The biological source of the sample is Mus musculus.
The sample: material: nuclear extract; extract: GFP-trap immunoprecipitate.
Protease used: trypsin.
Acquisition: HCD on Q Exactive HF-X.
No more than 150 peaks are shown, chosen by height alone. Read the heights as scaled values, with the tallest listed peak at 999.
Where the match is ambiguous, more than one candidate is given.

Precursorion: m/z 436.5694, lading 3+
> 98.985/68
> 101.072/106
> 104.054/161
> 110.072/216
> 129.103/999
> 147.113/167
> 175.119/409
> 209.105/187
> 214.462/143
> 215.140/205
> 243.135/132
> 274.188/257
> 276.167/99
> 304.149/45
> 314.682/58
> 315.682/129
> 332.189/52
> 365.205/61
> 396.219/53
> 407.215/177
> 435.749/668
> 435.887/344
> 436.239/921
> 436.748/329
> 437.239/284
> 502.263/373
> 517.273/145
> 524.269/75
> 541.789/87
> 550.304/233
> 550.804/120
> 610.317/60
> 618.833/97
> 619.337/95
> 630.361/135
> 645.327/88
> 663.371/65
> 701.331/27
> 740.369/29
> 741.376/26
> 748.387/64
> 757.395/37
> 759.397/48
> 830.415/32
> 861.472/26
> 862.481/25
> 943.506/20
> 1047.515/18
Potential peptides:
1. AHRIGQQNEVR, secure
Chemical formula: C53H90N22O17
Calculated mass: 1306.6854 Da
Error: +0.7 ppm
Measured neutral mass: 1306.686 Da
Order not fixed by the main ion series: G5-Q6, N8-E9
Fragment ions:
175.119: y1
274.188: y2
517.273: y4
830.415: y7
943.506: y8
550.304: y9^2
618.833: y10^2
209.105: b2
365.205: b3
663.371: b6
332.189: b6^2
396.219: b7^2
541.789: y9-NH3^2
610.317: y10-NH3^2
101.072: Imm-Q
110.072: Imm-H
550.804: y9^2+i
619.337: y10^2+i